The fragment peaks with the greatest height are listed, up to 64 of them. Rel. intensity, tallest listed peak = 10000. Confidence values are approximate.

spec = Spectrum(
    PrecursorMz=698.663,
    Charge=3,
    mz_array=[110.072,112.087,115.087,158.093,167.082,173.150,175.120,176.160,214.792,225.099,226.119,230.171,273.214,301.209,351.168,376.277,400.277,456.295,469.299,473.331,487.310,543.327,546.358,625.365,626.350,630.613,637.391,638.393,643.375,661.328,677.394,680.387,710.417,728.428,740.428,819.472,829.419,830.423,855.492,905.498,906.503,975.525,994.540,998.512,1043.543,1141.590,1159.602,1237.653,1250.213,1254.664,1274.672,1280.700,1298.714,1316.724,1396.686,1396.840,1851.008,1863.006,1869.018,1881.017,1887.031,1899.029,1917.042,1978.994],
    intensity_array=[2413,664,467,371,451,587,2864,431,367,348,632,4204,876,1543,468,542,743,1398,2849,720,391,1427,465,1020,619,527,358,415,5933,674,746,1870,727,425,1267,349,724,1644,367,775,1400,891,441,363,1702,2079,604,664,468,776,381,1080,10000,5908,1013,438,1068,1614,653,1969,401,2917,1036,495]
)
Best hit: (tmt)-RTSS(ph)PPS(ph)SPQHSPALR (25%); or (tmt)-RTSSPPS(ph)S(ph)PQHSPALR (20%); or (tmt)-RTSS(ph)PPSS(ph)PQHSPALR (20%); or (tmt)-RTS(ph)SPPS(ph)SPQHSPALR (10%)
Neutral mass: 2092.967 Da
Explained peaks (best match):
y1: 175.120
y4: 456.295
y5: 543.327
y6: 680.387
y8: 905.498
y1-NH3: 158.093
b4-H3PO4: 643.375
b5-H3PO4: 740.428
a3: 546.358
imm. H: 110.072
imm. R-NH3: 112.087
intact tag: 230.171

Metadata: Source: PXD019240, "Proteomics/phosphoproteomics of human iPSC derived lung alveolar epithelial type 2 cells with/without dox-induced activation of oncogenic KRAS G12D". Taxonomy: Homo sapiens. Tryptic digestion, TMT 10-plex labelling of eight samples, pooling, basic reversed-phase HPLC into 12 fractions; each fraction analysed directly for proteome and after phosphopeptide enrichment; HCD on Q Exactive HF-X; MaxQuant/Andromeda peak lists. Conditions of this sample: strain: iPSC line with NKX2-1 GFP and SFTPC tdTomato reporters; material: iPSC-derived alveolar epithelial type 2 cells; genotype: doxycycline-inducible KRAS G12D in AAVS1; extract: phosphopeptide enrichment; tmt mix: doxycycline vs vehicle. The protease here was trypsin. For these measurements the instrument was Q Exactive HF-X. Peaks come from MaxQuant's processed lists, in which most multiply charged fragments are given as 1+.